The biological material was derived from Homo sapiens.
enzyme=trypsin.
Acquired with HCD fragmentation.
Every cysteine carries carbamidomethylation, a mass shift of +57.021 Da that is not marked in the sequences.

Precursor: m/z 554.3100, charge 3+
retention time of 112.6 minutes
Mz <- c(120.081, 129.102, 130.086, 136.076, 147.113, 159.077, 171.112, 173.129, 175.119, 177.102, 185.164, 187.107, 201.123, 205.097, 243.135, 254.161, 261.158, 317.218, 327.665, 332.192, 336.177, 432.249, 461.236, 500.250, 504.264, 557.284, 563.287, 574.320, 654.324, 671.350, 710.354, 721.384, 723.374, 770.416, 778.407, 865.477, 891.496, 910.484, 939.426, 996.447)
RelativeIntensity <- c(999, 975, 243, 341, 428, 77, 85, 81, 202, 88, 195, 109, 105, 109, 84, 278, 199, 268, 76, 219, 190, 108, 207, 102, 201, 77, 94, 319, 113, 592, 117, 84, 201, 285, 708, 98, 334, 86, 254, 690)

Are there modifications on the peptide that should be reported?
Yes. The peptide carries the following: carbamylation on the N-terminus.

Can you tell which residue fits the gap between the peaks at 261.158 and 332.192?
The interval measures 71.034 and matches alanine (A), residue mass 71.037.

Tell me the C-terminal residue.
Lysine, symbol K.

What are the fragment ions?
147.113  y1 +K
261.158  y2 +N
332.192  y3 +A
461.236  y4 +E
574.320  y5 +L
721.384  y6 +F
778.407  y7 +G
891.496  y8 +L
671.350  b5
336.177  b5 2+
770.416  b6 +V
129.102  y1-H2O
130.086  y1-NH3
654.324  b5-NH3
327.665  b5-NH3 2+
171.112  LG internal
177.102  GF-CO internal
205.097  GF internal
243.135  LE internal
500.250  KQQD internal
120.081  F immonium

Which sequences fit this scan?
[+43.0058]-KKQQDVLGFLEANK
Estimated probability: 0.90

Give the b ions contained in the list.
b5 and b6.

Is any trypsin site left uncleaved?
2, on the C-terminal side of K1 and K2.

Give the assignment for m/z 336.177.
The ion b5 2+ accounts for m/z 336.177: the first 5 residues (KKQQD), charge 2+.

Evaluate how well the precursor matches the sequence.
The calculated value is m/z 554.3054, and the resulting error is +8.3 ppm.